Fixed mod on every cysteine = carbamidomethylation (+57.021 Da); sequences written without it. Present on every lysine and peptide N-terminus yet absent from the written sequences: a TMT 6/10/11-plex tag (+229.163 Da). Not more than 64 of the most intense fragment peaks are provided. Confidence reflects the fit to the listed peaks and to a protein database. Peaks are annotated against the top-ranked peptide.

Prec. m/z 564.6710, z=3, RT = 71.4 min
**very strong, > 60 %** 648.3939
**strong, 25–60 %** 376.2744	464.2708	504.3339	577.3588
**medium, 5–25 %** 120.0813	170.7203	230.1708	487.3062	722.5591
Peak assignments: b4 = 648.3939, b2 = 464.2708, y2 = 504.3339, y1 = 376.2744, b3 = 577.3588, intact tag = 230.1708, y2-NH3 = 487.3062, immonium F = 120.0813
Plausible peptides: {"SFLALGQEIQK": 0.99}
Modifications: only the fixed ones; Precursor error: -6.6 ppm; Explained intensity: 88%; Measured neutral mass: 1690.991 Da

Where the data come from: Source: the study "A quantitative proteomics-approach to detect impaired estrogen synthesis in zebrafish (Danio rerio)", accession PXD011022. Taxonomy: Danio rerio. Conditions of this sample: material: testis; time: 21 days exposure. Cleaved with trypsin. Mass spectrometer used: Q Exactive.